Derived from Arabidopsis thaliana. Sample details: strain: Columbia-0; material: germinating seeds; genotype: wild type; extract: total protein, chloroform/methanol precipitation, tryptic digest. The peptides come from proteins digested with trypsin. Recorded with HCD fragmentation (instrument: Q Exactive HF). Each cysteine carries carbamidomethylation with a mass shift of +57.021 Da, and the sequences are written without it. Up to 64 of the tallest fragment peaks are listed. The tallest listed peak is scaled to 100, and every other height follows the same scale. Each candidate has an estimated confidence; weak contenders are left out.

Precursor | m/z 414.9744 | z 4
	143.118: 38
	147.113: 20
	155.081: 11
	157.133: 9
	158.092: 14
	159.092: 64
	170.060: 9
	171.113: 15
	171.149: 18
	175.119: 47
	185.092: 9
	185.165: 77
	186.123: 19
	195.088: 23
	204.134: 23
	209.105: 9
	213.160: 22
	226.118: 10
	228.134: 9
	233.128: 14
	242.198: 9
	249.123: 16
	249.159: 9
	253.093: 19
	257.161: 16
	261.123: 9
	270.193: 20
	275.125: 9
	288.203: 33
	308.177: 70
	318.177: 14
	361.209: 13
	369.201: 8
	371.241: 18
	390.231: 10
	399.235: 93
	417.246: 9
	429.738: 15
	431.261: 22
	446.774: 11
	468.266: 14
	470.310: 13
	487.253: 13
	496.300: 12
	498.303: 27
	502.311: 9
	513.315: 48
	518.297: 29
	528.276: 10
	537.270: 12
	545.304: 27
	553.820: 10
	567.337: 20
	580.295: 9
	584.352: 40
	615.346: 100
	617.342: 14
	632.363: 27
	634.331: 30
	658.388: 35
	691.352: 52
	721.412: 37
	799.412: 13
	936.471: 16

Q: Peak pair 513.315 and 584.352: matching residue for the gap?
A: Observed difference: 71.037. Matching residue: alanine (A). Residue mass: 71.037.

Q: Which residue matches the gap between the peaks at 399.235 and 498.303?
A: They sit 99.068 apart, and that matches valine (V) (residue mass 99.068).

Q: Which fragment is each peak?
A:
mz,ion
175.119,y1+
288.203,y2+
513.315,y4+
257.161,y4++
584.352,y5+
721.412,y6+
361.209,y6++
429.738,y7++
487.253,y8++
580.295,y9++
270.193,b2+
399.235,b3+
498.303,b4+
799.412,b6+
936.471,b7+
537.270,b8++
158.092,y1-NH3+
242.198,a2+
371.241,a3+
470.310,a4+
159.092,Imm-W

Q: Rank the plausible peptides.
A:
1) RIEVWDHHAPQLR - firm, 99%

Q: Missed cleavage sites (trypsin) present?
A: The peptide has 1, after R1.

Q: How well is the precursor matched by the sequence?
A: Theoretical m/z = 414.9734, thus error = +2.4 ppm.

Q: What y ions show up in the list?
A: y1, y2, y4, y5, y6, y7, y8 and y9.